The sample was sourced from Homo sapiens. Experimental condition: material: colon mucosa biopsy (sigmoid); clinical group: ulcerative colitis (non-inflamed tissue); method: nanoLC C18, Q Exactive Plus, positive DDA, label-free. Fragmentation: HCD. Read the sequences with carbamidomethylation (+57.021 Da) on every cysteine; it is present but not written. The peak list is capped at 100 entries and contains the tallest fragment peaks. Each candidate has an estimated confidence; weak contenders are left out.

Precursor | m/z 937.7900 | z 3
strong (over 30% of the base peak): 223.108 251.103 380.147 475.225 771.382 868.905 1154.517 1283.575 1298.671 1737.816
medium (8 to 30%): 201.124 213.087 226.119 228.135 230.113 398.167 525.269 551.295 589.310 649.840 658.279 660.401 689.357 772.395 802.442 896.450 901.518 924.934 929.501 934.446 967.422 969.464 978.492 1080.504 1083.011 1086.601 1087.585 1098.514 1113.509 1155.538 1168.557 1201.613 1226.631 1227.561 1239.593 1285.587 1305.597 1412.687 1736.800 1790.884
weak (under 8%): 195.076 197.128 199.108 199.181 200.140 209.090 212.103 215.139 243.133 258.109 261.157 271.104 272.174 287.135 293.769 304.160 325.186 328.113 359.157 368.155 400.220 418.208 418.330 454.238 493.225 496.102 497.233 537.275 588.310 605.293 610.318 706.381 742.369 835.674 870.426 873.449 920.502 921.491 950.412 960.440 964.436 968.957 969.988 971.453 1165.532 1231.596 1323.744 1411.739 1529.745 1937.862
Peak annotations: 304.160 y_2; 418.208 y_3; 475.225 y_4; 588.310 y_5; 689.357 y_6; 802.442 y_7; 901.518 y_8; 1086.601 y_10; 1201.613 y_11; 1298.671 y_12; 649.840 y_12++; 1411.739 y_13; 706.381 y_13++; 1790.884 y_16; 287.135 y_2-NH3; 1239.593 y_23-NH3++; 212.103 int(AAS-H2O); 230.113 int(AAS); 380.147 int(SYE); 398.167 int(PDGQ); 497.233 int(PDGQV); 610.318 int(PDGQVI)
Top candidate: [Carbamyl]-MAASSSSVEKSYELPDGQVITIGNER
Confidence: probable
Chemical formula: C117H191N33O45S
Monoisotopic mass: 2810.3393 Da
Intensity explained: 31%
Protein: Putative beta-actin-like protein 3 (POTEKP, Q9BYX7)
Position in protein: 229-254
Taxon: Homo sapiens
Measured neutral mass: 2810.348 Da